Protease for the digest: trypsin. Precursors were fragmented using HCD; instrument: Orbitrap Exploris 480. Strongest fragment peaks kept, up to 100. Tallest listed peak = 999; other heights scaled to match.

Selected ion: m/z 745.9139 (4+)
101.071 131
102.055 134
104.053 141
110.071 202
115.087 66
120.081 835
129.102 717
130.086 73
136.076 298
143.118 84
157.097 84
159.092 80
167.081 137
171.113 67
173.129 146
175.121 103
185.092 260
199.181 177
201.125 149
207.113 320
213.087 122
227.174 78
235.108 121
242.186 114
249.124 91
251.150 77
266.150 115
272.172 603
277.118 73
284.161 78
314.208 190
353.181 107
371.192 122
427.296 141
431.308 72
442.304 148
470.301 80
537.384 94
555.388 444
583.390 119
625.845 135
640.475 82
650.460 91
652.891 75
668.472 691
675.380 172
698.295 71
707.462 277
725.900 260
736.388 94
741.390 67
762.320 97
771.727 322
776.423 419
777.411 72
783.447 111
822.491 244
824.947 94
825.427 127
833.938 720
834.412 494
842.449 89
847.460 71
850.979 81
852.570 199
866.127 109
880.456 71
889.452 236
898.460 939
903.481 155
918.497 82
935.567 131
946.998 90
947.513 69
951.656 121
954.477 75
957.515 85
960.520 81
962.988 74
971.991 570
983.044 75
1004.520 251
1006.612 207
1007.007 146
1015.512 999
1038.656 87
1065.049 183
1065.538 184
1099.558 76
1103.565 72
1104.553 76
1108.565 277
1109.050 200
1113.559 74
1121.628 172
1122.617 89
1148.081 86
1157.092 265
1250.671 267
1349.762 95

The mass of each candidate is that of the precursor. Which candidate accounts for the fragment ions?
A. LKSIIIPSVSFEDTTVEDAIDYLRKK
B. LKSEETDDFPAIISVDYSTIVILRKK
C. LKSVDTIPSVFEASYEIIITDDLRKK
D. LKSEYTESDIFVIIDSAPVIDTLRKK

Answer: A

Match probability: 99%
Identified fragments: 102.06: imm(E); 120.08: imm(F); 129.10: y1-H2O; 130.09: y1-NH3; 136.08: imm(Y); 157.10: internal PS-CO; 167.08: internal PS-H2O; 173.13: internal SI-CO; 185.09: internal PS; 199.18: internal II-CO; 201.13: internal SI; 207.11: internal SF-CO; 227.17: internal II; 235.11: internal SF; 242.19: b2; 249.12: internal FE-CO; 266.15: internal PSV-H2O; 277.12: internal FE; 284.16: internal PSV; 314.21: internal SII; 371.19: internal PSVS; 427.30: internal SIII; 431.31: y3; 442.30: b4; 537.38: b5-H2O; 555.39: b5; 625.85: y10++; 640.48: a6; 650.46: b6-H2O; 668.47: b6; 675.38: y11++; 707.46: y5; 725.90: y12++; 771.73: y20+++; 776.42: y13++; 822.49: y6; 825.43: y14-NH3++; 833.94: y14++; 852.57: b8; 889.45: y15-H2O++; 898.46: y15++; 935.57: y7; 962.99: y16-H2O++; 971.99: y16++; 1006.61: y8; 1007.01: y17-NH3++; 1015.51: y17++; 1038.66: b10; 1065.05: y18++; 1099.56: y19-H2O++; 1108.57: y19++; 1121.63: y9; 1148.08: y20-H2O++; 1157.09: y20++; 1250.67: y10; 1349.76: y11